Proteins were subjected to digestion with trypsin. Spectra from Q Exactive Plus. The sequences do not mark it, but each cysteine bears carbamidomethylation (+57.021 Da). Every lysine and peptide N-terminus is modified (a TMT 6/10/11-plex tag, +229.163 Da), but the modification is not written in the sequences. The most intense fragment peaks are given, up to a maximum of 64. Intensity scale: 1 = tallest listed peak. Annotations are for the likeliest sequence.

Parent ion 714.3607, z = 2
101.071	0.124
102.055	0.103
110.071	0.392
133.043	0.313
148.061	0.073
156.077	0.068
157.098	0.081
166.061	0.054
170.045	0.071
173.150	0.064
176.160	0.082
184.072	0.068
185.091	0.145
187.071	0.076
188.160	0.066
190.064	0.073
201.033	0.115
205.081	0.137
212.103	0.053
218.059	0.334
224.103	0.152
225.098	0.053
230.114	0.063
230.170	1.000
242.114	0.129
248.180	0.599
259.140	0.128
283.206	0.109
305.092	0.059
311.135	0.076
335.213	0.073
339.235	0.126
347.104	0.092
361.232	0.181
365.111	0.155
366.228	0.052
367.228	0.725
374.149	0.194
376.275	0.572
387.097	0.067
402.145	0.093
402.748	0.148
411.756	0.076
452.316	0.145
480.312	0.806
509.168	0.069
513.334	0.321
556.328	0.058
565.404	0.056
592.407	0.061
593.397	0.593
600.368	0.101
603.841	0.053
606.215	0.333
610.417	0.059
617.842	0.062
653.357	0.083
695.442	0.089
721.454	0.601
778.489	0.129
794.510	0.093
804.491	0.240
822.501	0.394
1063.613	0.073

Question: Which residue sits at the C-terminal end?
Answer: That is glutamate (E).

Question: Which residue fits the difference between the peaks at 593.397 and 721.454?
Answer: Gap 128.057: glutamine (Q), residue mass 128.059.

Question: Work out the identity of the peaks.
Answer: 148.06 y1 +E, 205.08 y2 +G, 365.11 y3 +C, 509.17 y5 +SG, 606.22 y6 +P, 367.23 b1 +H, 480.31 b2 +L, 593.40 b3 +I, 721.45 b4 +Q, 822.50 b5 +T, 411.76 b5(2+), 1063.61 b8 +PSG, 187.07 y2-18, 347.10 y3-18, 804.49 b5-18, 402.75 b5-18(2+), 339.24 a1, 452.32 a2, 565.40 a3, 794.51 a5, 157.10 int(PS-28), 185.09 int(PS), 190.06 int(GC-28), 212.10 int(QT-18), 218.06 int(GC), 224.10 int(PSG-18), 230.11 int(QT), 242.11 int(PSG), 305.09 int(SGC), 402.15 int(PSGC), 101.07 immonium Q, 102.06 immonium E, 110.07 immonium H, 133.04 immonium C(cam), 230.17 whole tag

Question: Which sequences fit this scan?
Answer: HLIQTPSGCGE (prob. 99%)